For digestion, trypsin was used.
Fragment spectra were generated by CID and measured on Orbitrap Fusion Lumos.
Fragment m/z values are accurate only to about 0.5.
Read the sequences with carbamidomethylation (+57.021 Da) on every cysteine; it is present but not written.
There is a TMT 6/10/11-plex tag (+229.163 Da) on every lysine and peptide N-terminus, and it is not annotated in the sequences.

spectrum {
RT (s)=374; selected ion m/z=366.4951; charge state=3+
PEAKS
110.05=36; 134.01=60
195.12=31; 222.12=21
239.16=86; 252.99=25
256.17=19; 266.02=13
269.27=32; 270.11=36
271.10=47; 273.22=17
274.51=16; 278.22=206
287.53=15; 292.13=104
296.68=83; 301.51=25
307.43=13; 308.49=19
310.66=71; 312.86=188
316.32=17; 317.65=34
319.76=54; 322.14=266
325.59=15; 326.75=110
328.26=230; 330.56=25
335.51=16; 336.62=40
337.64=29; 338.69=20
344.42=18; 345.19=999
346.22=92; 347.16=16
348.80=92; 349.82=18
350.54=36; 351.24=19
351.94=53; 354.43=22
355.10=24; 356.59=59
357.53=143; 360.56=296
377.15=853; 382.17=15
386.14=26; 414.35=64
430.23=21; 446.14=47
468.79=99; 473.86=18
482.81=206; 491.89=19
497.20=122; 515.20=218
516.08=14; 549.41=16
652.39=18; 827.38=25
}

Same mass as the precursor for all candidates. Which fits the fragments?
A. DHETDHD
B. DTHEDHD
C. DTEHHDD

B, DTHEDHD.

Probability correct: 0.99
Annotation:
134.01  y1+
271.10  y2+
386.14  y3+
515.20  y4+
326.75  y5++
377.15  y6++
345.19  b1+
446.14  b2+
292.13  b3++
356.59  b4++
827.38  b5+
414.35  b5++
482.81  b6++
322.14  b6+++
252.99  y2-H2O+
497.20  y4-H2O+
360.56  p-H2O+++
110.05  imm H
516.08  y4+ isotope